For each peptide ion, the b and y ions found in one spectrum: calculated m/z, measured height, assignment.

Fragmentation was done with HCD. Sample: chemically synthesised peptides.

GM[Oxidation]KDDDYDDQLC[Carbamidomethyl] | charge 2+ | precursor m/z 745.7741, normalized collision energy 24
179.048 100 y1
205.064 4 b2
292.133 55 y2
333.159 2 b3
420.191 5 y3
448.186 3 b4
478.669 2 b8++
535.218 4 y4
536.182 8 b9++
563.213 7 b5
600.211 27 b10++
650.245 5 y5
656.754 18 b11++
678.240 12 b6
813.308 5 y6
841.303 14 b7
928.335 1 y7
956.330 13 b8
1043.362 1 y8
1071.357 12 b9
1199.416 39 b10
1286.484 5 y10
1312.500 37 b11

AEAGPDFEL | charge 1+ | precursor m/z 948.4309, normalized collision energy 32
201.087 68 b2
272.124 28 b3
329.146 26 b4
408.213 26 y3
541.225 25 b6
620.293 100 y5
677.314 38 y6
688.294 22 b7
748.351 24 y7
817.336 17 b8

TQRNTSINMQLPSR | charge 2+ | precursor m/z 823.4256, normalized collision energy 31
175.119 12 y1
230.114 7 b2
359.204 29 y3
386.215 9 b3
458.236 3 b8++
472.288 7 y4
523.756 4 b9++
587.785 4 b10++
600.346 3 y5
708.872 4 y12++
731.387 6 y6
772.902 3 y13++
801.421 100 b7
845.430 11 y7
915.464 4 b8
958.514 4 y8
1045.546 11 y9
1146.594 16 y10
1174.563 9 b10
1260.636 23 y11
1287.647 22 b11
1471.732 5 b13

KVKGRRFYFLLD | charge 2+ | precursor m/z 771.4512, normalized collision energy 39
134.045 17 y1
228.171 58 b2
247.129 100 y2
356.266 10 b3
363.248 13 b6++
518.314 31 b8++
591.848 72 b9++
648.390 70 b10++
704.932 35 b11++
707.404 16 y11++
1182.689 13 b9

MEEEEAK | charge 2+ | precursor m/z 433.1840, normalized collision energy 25
147.113 6 y1
218.150 16 y2
261.090 36 b2
347.193 6 y3
390.133 3 b3
476.235 11 y4
605.278 89 y5
648.218 1 b5
734.320 100 y6

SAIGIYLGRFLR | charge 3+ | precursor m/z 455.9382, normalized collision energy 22
159.076 13 b2
175.119 1 y1
272.160 4 b3
296.190 1 y4++
324.701 1 y5++
329.182 2 b4
381.243 1 y6++
435.271 1 y3
442.266 1 b5
462.774 9 y7++
519.316 9 y8++
547.827 100 y9++
596.348 1 b11++
604.369 68 y10++
639.888 4 y11++

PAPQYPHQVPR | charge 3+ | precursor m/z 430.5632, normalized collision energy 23
169.097 20 b2
175.119 1 y1
272.172 2 y2
318.682 1 y5++
367.209 2 y6++
371.240 2 y3
394.208 1 b4
396.195 2 b7++
448.741 2 y7++
460.225 2 b8++
499.299 3 y4
509.759 6 b9++
512.770 2 y8++
557.272 1 b5
561.296 100 y9++
596.815 16 y10++
636.358 1 y5
654.325 1 b6
733.410 10 y6
896.474 5 y7

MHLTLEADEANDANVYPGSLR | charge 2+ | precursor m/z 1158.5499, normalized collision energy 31
175.119 8 y1
269.107 100 b2
288.203 2 y2
382.191 60 b3
432.257 4 y4
483.238 22 b4
529.309 62 y5
596.323 10 b5
692.373 28 y6
725.365 13 b6
791.441 7 y7
796.402 7 b7
905.484 8 y8
911.429 8 b8
976.521 32 y9
1040.472 7 b9
1091.548 7 y10
1093.030 4 y20++
1111.509 4 b10
1205.591 14 y11
1225.552 4 b11
1276.628 18 y12
1340.579 5 b12
1405.671 18 y13
1411.616 2 b13
1520.698 19 y14
1525.659 3 b14
1591.735 25 y15
1624.727 4 b15
1720.777 26 y16
1787.791 6 b16
1934.909 20 y18

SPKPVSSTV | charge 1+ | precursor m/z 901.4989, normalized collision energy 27
185.092 3 b2
313.187 13 b3
393.198 2 y4
410.240 3 b4
509.308 28 b5
589.319 100 y6
596.340 15 b6
683.372 20 b7
717.414 57 y7
784.420 23 b8
814.467 4 y8